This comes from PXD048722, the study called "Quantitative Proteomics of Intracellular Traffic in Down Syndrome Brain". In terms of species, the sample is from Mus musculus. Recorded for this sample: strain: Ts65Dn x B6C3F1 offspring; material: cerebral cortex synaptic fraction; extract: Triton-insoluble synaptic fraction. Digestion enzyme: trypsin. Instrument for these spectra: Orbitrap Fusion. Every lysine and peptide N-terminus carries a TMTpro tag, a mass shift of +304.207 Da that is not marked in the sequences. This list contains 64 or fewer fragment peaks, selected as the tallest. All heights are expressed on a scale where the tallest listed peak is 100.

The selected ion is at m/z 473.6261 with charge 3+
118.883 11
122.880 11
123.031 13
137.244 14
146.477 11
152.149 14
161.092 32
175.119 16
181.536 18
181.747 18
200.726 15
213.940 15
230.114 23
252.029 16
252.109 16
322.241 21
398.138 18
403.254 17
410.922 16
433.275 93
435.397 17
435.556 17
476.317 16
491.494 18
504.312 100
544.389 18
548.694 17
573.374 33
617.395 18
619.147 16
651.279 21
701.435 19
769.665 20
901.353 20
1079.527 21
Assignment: QAITQVVISR
Confidence: 99%
Modified residues: only the fixed ones
Chemical formula: C56[13C]7H112N16[15N]2O18
Monoisotopic mass: 1417.8578 Da
Matched intensity: 38%
Bond coverage: 6 of 9
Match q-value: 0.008
Taxon: Mus musculus
Residues the ladder does not order: V6-S9
Matched peaks: y1 = 175.119, b1 = 433.275, a2 = 476.317, b2 = 504.312, y5 = 573.374, b3 = 617.395, y6 = 701.435